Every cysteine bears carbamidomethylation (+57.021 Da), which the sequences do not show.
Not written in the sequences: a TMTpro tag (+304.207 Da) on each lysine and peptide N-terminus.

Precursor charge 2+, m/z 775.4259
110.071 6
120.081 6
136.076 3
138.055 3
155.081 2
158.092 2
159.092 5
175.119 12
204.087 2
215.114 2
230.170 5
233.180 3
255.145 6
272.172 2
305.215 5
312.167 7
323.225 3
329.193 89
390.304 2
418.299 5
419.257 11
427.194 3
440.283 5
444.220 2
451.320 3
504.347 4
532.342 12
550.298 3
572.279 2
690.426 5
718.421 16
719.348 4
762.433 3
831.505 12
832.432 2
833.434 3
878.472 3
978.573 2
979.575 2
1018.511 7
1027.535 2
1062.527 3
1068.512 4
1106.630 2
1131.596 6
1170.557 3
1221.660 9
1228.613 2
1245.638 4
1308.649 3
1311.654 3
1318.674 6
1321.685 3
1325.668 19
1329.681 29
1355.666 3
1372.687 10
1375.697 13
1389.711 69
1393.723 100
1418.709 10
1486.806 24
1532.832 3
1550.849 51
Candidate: NLWLFQDGPR [firm]
Modified residues: only the fixed ones
Elemental formula: C66[13C]7H109N17[15N]2O18
Monoisotopic mass: 1548.8374 Da
Precursor mass error: -0.1 ppm
Neutral mass: 1548.837 Da
Residues whose order the peaks leave open: none
Identified fragments:
110.071 6 n/a
120.081 6 immonium F
136.076 3 n/a
138.055 3 n/a
155.081 2 n/a
158.092 2 y1-NH3
159.092 5 immonium W
175.119 12 y1
204.087 2 n/a
215.114 2 n/a
230.170 5 n/a
233.180 3 n/a
255.145 6 y2-NH3
272.172 2 y2
305.215 5 intact tag
312.167 7 y3-NH3
323.225 3 n/a
329.193 89 y3
390.304 2 n/a
418.299 5 n/a
419.257 11 b1
427.194 3 y4-NH3
440.283 5 n/a
444.220 2 y4
451.320 3 n/a
504.347 4 a2
532.342 12 b2
550.298 3 n/a
572.279 2 y5
690.426 5 a3
718.421 16 b3
719.348 4 y6
762.433 3 n/a
831.505 12 b4
832.432 2 y7
833.434 3 y7 isotope
878.472 3 n/a
978.573 2 b5
979.575 2 n/a
1018.511 7 y8
1027.535 2 n/a
1062.527 3 n/a
1068.512 4 n/a
1106.630 2 b6
1131.596 6 y9
1170.557 3 n/a
1221.660 9 b7
1228.613 2 n/a
1245.638 4 n/a
1308.649 3 n/a
1311.654 3 n/a
1318.674 6 n/a
1321.685 3 n/a
1325.668 19 n/a
1329.681 29 n/a
1355.666 3 n/a
1372.687 10 n/a
1375.697 13 n/a
1389.711 69 n/a
1393.723 100 n/a
1418.709 10 n/a
1486.806 24 n/a
1532.832 3 n/a
1550.849 51 n/a

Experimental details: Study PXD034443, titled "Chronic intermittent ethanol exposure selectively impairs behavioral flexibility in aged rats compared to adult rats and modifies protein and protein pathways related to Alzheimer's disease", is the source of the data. Organism of origin: Rattus norvegicus. Recorded for this sample: material: hippocampus; time: aged (70 weeks old at start); tmt mix: ethanol gavage and water gavage rats; fraction: 15. Proteolytic enzyme: trypsin. The data come from Q Exactive HF.